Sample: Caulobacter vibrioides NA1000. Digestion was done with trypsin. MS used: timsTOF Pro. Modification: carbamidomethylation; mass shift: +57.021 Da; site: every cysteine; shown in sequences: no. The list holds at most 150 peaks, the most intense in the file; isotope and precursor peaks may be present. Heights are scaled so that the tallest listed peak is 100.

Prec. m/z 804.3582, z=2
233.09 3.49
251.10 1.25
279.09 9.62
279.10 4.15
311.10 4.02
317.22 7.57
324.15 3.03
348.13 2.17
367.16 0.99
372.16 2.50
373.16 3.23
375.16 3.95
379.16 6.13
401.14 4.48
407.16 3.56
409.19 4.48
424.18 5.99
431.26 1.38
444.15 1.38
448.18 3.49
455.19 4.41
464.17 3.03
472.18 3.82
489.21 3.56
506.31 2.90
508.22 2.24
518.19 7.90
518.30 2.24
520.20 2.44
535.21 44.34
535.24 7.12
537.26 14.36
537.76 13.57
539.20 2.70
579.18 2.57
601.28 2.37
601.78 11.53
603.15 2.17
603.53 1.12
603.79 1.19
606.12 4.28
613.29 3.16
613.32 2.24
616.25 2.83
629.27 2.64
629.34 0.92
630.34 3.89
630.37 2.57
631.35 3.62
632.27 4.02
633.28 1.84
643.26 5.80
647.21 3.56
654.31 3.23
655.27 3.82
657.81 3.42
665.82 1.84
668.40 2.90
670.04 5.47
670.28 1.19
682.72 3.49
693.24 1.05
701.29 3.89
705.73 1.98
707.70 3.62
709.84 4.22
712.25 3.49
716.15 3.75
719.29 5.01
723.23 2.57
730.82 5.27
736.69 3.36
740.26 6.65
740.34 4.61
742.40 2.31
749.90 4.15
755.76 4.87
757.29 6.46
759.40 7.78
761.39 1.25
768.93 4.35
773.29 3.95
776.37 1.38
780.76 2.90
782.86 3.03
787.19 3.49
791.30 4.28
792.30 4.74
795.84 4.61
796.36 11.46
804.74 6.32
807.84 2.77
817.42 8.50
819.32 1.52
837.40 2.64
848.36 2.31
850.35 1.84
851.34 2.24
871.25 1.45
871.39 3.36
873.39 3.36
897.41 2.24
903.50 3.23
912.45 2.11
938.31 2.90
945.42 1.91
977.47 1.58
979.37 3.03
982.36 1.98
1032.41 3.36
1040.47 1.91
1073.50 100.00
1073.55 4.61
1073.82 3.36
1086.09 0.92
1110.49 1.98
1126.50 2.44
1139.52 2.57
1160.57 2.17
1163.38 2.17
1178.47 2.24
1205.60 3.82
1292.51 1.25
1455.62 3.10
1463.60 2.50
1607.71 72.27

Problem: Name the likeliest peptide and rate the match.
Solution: YDAGQPCGEQANIGK
Confidence in the match: 0.99

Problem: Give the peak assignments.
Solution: [(279.10, "b(2)+"), (317.22, "y(3)+"), (379.16, "a(4)+"), (407.16, "b(4)+"), (431.26, "y(4)+"), (444.15, "internal PCGE"), (518.19, "b(5)-NH3+"), (535.21, "b(5)+"), (537.26, "y(10)++"), (537.76, "y(10)++ isotope"), (601.28, "y(11)++"), (613.32, "y(6)-NH3+"), (630.37, "y(6)+"), (632.27, "b(6)+"), (633.28, "b(6)+ isotope"), (643.26, "internal PCGEQA"), (759.40, "y(7)+"), (792.30, "b(7)+"), (795.84, "parent-NH3++"), (1073.50, "y(10)+"), (1607.71, "parent+")]

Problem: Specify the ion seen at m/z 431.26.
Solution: You are looking at y(4)+ at m/z 431.26, which corresponds to the last 4 residues (NIGK), charge 1+.

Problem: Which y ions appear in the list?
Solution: y3, y4, y6, y7, y10 and y11.

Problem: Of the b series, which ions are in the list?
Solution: b2, b4, b5, b6 and b7.

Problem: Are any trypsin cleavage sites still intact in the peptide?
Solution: None.